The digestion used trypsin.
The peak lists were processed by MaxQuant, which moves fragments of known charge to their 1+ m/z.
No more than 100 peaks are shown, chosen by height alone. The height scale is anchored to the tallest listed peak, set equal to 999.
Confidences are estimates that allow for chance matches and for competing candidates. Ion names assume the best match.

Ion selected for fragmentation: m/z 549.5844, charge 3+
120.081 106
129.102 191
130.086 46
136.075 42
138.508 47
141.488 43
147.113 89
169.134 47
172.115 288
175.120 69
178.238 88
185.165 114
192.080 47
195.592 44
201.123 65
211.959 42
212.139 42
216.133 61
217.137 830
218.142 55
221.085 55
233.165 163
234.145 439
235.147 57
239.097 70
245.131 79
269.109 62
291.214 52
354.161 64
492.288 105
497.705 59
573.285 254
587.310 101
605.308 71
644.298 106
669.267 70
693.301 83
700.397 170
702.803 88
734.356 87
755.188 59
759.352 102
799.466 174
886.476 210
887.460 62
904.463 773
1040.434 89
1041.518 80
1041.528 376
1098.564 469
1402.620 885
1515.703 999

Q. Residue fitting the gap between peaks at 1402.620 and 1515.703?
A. The two peaks differ by 113.083; this matches leucine or isoleucine (L/I), residue mass 113.084.

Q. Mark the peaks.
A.
129.102,y1-H2O
130.086,y1-NH3
147.113,y1
216.133,y2-H2O
217.137,a2
218.142,a2 M+1
234.145,y2
235.147,y2 M+1
245.131,b2
269.109,internal-MH
587.310,y5-H2O
605.308,y5
644.298,y11++
693.301,y12-NH3++
734.356,y6
904.463,y8
1041.518,y9
1402.620,y12
1515.703,y13

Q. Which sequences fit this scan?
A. MLDDMHGLEELESK
Confidence: secure, 99%

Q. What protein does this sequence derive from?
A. Tetratricopeptide repeat protein 14 homolog isoform X1 (LOC118273012, A0A9R0D9L1, Spodoptera frugiperda), residues 734 to 747 (not unique: other genes encoding it, 3).

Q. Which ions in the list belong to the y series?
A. y1, y2, y5, y6, y8, y9, y11, y12 and y13.

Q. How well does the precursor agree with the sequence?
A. Error in ppm: -0.8 (calculated m/z 549.5849).